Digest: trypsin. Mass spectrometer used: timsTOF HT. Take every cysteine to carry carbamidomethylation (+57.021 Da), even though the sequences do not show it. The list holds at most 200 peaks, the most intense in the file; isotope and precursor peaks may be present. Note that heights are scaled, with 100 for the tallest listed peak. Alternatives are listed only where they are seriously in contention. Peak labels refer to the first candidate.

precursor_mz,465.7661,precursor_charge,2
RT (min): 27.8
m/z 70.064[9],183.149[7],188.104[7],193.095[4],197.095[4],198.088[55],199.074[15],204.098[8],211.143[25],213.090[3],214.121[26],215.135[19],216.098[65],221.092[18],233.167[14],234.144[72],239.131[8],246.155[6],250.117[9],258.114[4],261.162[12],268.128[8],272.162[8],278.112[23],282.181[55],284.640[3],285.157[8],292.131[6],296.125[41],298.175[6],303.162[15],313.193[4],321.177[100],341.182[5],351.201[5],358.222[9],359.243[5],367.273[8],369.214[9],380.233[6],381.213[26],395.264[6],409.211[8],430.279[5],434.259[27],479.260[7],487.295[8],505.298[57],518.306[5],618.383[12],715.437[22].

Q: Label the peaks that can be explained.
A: 234.144 y2, 321.177 y3, 434.259 y4, 505.298 y5, 618.383 y6, 715.437 y7, 358.222 y7++, 216.098 b2, 303.162 y3-H2O, 198.088 b2-H2O, 199.074 b2-NH3, 296.125 b3-NH3, 409.211 b4-NH3, 479.260 b5-H2O, 188.104 a2, 285.157 a3, 183.149 internal PI-CO, 211.143 internal PI, 272.162 internal AIS, 282.181 internal PIA, 298.175 internal SPI, 369.214 internal SPIA, 395.264 internal PIAI, 70.064 Imm-P

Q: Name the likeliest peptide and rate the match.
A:
1. QSPIAISSK (near certain, 99%)

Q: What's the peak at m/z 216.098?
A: Ion: b2. m/z: 216.098. Corresponds to the first 2 residues (QS), charge 1+.

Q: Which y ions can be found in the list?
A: y2, y3, y4, y5, y6 and y7.

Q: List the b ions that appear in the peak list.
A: b2.